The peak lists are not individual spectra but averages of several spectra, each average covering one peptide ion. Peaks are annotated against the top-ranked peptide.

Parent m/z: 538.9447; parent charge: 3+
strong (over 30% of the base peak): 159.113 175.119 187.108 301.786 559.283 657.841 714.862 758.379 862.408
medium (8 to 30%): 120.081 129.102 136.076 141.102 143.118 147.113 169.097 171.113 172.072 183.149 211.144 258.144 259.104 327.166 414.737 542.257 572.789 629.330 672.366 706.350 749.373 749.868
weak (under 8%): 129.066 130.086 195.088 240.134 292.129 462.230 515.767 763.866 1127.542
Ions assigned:
m/z 143.12: internal GL-CO
m/z 159.11: a2
m/z 169.10: b2-H2O
m/z 171.11: internal GL
m/z 172.07: internal NG
m/z 175.12: y1
m/z 183.15: internal IP-CO
m/z 187.11: b2
m/z 211.14: internal IP
m/z 259.10: internal SNG
m/z 414.74: y7²⁺
m/z 462.23: y4
m/z 515.77: y9²⁺
m/z 542.26: y5-NH3
m/z 559.28: y5
m/z 572.79: y10²⁺
m/z 629.33: y11²⁺
m/z 657.84: y12²⁺
m/z 672.37: y6
m/z 706.35: y13-NH3²⁺
m/z 714.86: y13²⁺
m/z 749.37: y14-H2O²⁺
m/z 749.87: y14-NH3²⁺
m/z 758.38: y14²⁺
m/z 1127.54: y10-NH3
Peptide candidates:
- VSNGLNSDRIPGTER - 99%
Molecular formula: C65H111N23O25 | Monoisotopic mass: 1613.8121 Da | Bond coverage: 11 of 14

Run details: Species sampled: Escherichia coli. The experiment used HCD for fragmentation.